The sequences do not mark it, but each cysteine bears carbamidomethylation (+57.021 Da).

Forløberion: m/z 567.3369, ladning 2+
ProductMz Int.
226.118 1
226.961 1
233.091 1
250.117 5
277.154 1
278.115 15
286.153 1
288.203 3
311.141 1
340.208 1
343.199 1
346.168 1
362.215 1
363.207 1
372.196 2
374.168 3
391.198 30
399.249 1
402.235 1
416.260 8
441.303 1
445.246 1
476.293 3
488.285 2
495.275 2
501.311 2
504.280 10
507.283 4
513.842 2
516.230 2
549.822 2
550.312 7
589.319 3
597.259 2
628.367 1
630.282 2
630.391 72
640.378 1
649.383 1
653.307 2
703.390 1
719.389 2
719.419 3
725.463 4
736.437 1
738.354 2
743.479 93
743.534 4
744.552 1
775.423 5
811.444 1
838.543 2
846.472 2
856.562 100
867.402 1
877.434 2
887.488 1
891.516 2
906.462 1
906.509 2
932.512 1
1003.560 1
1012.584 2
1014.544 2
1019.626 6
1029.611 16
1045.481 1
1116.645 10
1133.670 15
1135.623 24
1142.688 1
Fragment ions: {"a2": 250.117, "YL internal": 277.154, "b2": 278.115, "y2": 288.203, "K[+86.0368]Q internal": 343.199, "a3": 363.207, "b3-NH3": 374.168, "b3": 391.198, "y3": 416.260, "b4": 504.280, "y4": 630.391, "y5": 743.479, "b6": 846.472, "y6": 856.562, "y7": 1019.626, "prec": 1133.670}
Assignment: NYLIK[+86.0368]QIR
Probability: 90%
PTMs: hydroxyisobutyrylation on K5; Formula: C52H88N14O14; Calculated mass: 1132.6604 Da; Mass error: -1.1 ppm; Intensity explained: 71%; Backbone bonds with an ion: 6 of 7; Organism: Mus musculus; Observed mass: 1132.659 Da; Order not fixed by the main ion series: I7-R8

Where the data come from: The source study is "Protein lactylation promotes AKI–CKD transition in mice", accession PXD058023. Material from Mus musculus was analysed. The study asks whether protein lactylation drives the transition from acute kidney injury to chronic kidney disease in mice. Severe and moderate ischemic AKI models (35 or 25 min bilateral renal ischemia) were compared, and the lactylome of kidney tissue was profiled over time after injury. Conditions of this sample: material: kidney. Digestion of the proteins employed trypsin. These spectra were measured on timsTOF Pro. Fragments with a clear isotope pattern were recalculated as singly charged ions.